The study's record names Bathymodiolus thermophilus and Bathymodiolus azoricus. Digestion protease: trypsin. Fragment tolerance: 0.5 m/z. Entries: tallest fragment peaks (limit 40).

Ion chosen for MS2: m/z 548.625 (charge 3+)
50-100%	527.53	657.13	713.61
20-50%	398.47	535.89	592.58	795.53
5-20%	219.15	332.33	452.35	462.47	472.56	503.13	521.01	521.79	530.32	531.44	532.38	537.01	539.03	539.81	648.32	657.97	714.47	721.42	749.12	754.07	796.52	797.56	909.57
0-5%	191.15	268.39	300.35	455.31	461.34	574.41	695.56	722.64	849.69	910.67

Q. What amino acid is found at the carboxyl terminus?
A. The residue is arginine (R).

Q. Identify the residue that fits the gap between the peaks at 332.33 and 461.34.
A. A difference of 129.01 is observed; it matches glutamate (E), residue mass 129.04.

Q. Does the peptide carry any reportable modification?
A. Yes, modified as follows: oxidation on M1.

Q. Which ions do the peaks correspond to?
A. 191.15 [a2] | 219.15 [b2] | 332.33 [b3] | 398.47 [y6^2+] | 452.35 [y3] | 461.34 [b4] | 462.47 [y7^2+] | 535.89 [y8^2+] | 574.41 [b5] | 592.58 [y9^2+] | 657.13 [y10^2+] | 713.61 [y11^2+] | 721.42 [b6] | 749.12 [y12^2+] | 795.53 [y6] | 849.69 [b7]

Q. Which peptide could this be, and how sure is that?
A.
- M[Oxidation]ALELFKPFVYNR	very high